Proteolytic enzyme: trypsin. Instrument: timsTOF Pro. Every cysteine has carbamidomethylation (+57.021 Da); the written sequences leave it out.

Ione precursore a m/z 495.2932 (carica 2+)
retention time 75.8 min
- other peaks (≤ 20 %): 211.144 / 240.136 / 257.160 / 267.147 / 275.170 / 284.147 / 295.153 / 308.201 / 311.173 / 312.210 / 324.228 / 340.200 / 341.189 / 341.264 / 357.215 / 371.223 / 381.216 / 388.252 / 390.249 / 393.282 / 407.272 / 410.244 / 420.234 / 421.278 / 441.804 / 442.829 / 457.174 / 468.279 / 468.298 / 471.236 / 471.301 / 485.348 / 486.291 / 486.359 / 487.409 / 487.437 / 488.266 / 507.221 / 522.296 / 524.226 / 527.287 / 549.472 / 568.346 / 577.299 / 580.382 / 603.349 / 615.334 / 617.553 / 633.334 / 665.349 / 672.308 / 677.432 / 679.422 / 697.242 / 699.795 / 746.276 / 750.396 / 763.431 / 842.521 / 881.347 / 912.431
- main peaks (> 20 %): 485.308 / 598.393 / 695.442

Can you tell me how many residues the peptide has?
A total of 8 residues.

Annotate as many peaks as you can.
y2 +QK at 275.17 | y3 +I at 388.25 | y4 +P at 485.31 | y5 +L at 598.39 | y6 +P at 695.44 | y7 +F at 842.52 | y2-H2O at 257.16 | y3-NH3 at 371.22 | y4-NH3 at 468.28 | a2 at 267.15 | prec-H2O(2+) at 486.29 | int(PL) at 211.14 | int(LPI) at 324.23 | int(PLPI) at 421.28

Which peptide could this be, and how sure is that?
FFPLPIQK - confident

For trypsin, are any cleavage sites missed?
Zero.

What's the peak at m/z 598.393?
The peak at m/z 598.393 comes from y5, that is, the last 5 residues (LPIQK), charge 1+.

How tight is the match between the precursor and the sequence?
The expected m/z is 495.2946, making the error -2.8 ppm.